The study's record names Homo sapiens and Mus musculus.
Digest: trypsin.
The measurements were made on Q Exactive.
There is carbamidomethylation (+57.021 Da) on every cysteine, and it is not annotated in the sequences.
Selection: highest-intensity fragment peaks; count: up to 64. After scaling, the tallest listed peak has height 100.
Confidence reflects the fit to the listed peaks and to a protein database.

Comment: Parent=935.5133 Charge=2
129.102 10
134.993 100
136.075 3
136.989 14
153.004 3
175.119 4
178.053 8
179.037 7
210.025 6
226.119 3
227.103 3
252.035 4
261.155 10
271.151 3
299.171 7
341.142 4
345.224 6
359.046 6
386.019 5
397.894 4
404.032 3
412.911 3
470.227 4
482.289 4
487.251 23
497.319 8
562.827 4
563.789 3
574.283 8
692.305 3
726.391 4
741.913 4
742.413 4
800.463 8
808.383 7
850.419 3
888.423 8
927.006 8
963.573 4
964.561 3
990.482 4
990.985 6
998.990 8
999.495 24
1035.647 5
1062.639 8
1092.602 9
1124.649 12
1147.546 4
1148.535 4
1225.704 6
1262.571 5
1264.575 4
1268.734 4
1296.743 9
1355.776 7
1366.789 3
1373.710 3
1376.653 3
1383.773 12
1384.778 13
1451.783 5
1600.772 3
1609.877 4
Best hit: NRLLPQGLAVYASPENK - 0.99
Precursor error: +0.6 ppm
Cleavages seen: 8 of 16
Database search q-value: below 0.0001
Taxon: Homo sapiens
Neutral mass: 1869.012 Da
Stretches of unproven order: N1-R2, P5-A9, P14-E15, N16-K17
Fragment ions:
y2 261.155
y4 487.251
y5 574.283
y7 808.383
y13 1373.710
b2 271.151
b4 497.319
b9 963.573
b9 2+ 482.289
b10 1062.639
b11 1225.704
b12 1296.743
b13 1383.773
b15 1609.877
y1-H2O 129.102
y4-NH3 470.227
a13 1355.776
prec-NH3 2+ 927.006
internal-QGL 299.171
Imm-Y 136.075
b13 13C 1384.778